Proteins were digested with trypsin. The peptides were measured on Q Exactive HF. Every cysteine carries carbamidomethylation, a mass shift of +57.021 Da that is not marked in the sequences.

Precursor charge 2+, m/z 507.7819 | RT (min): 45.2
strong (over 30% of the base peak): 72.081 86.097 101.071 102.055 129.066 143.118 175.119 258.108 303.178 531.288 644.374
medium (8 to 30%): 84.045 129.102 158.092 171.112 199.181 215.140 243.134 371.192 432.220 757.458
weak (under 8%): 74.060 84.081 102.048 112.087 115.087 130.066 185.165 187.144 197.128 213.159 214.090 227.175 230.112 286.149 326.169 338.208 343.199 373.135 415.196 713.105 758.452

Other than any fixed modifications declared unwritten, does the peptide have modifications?
No, none.

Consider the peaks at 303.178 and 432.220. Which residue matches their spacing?
For a gap of 129.042, the match is glutamate (E), with residue mass 129.043.

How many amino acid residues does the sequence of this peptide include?
10 residues in total.

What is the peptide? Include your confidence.
  GAELIVEGAR: confident

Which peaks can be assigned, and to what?
129.07 b2, 531.29 y5, 258.11 b3, 101.07 a2, 86.10 imm. L/I, 102.06 imm. E, 644.37 y6, 72.08 imm. V, 303.18 y3, 175.12 y1, 432.22 y4, 371.19 b4, 757.46 y7, 84.05 imm. E-H2O, 243.13 int EL, 199.18 int LI-CO, 215.14 int EL-CO, 158.09 y1-NH3, 112.09 imm. R-NH3, 343.20 a4, 185.17 int IV-CO, 286.15 y3-NH3, 415.20 y4-NH3, 230.11 a3, 227.18 int LI, 213.16 int IV

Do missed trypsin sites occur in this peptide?
No.

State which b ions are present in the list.
b2, b3 and b4.